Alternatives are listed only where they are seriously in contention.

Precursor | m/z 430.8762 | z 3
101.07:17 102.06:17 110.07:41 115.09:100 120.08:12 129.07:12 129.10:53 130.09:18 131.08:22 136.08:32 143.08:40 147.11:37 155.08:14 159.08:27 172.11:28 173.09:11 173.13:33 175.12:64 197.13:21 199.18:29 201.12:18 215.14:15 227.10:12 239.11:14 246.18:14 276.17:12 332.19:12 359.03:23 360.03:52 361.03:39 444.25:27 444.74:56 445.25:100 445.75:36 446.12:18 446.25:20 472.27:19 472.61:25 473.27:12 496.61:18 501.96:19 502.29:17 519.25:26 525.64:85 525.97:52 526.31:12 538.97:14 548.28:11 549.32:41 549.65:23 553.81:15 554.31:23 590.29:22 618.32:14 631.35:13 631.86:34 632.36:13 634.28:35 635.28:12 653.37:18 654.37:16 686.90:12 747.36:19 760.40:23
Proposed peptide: (+42.01)-M(+15.99)RVQY(+79.97)AKTR
Certainty: 80%
Other candidates: M(+15.99)RVQYAK(+42.01)T(+79.97)R, 5%
The peaks do not settle the modification site.
Precursor neutral mass: 1289.607 Da
Ion assignments, taking the likeliest candidate:
101.07 17 none
102.06 17 none
110.07 41 none
115.09 100 none
120.08 12 none
129.07 12 none
129.10 53 none
130.09 18 none
131.08 22 none
136.08 32 none
143.08 40 none
147.11 37 none
155.08 14 none
159.08 27 none
172.11 28 none
173.09 11 none
173.13 33 none
175.12 64 y(1)
197.13 21 none
199.18 29 none
201.12 18 none
215.14 15 none
227.10 12 none
239.11 14 none
246.18 14 none
276.17 12 y(2)
332.19 12 none
359.03 23 none
360.03 52 y(5)^2+
361.03 39 none
444.25 27 b(6)^2+
444.74 56 none
445.25 100 b(3)
445.75 36 none
446.12 18 none
446.25 20 none
472.27 19 none
472.61 25 none
473.27 12 none
496.61 18 none
501.96 19 none
502.29 17 none
519.25 26 none
525.64 85 none
525.97 52 none
526.31 12 none
538.97 14 none
548.28 11 none
549.32 41 none
549.65 23 none
553.81 15 none
554.31 23 none
590.29 22 none
618.32 14 none
631.35 13 none
631.86 34 none
632.36 13 none
634.28 35 none
635.28 12 none
653.37 18 none
654.37 16 none
686.90 12 none
747.36 19 none
760.40 23 none

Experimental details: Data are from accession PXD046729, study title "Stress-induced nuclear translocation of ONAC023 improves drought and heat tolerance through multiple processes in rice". Species sampled: Oryza sativa. Sample details: strain: Zhonghua 11 (japonica); material: seedlings; extract: anti-FLAG immunoprecipitation, in-gel trypsin digest. Spectrometer: LTQ Orbitrap Velos. Fragment masses are of low resolution, good to about 0.5 m/z.